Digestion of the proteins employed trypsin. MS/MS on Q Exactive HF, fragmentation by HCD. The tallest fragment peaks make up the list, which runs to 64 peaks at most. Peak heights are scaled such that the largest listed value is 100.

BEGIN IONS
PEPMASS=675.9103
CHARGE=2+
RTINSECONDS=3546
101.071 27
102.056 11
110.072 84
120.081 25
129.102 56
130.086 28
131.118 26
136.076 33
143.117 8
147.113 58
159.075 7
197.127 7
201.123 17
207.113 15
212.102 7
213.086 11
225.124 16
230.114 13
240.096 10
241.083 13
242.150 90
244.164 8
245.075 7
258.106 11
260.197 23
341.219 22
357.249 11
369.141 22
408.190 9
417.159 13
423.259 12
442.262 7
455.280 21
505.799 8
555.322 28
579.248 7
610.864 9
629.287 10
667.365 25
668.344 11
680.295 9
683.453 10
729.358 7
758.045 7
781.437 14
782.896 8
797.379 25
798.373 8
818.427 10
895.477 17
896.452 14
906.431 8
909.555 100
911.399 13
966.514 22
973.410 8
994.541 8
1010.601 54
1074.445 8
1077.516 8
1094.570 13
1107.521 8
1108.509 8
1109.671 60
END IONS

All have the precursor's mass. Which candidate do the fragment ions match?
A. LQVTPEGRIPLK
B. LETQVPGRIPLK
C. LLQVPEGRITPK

Best fit: A
The counts of b and y ions that match are 12 for A, 4 for B and 2 for C.

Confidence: secure
Peak annotations: 909.56 = y8; 242.15 = b2; 1109.67 = y10; 147.11 = y1; 129.10 = y1-H2O; 1010.60 = y9; 130.09 = y1-NH3; 101.07 = Q immonium; 260.20 = y2; 341.22 = b3; 455.28 = y8(2+); 201.12 = internal VT; 225.12 = b2-NH3; 357.25 = y3; 102.06 = E immonium; 683.45 = y6; 505.80 = y9(2+); 442.26 = b4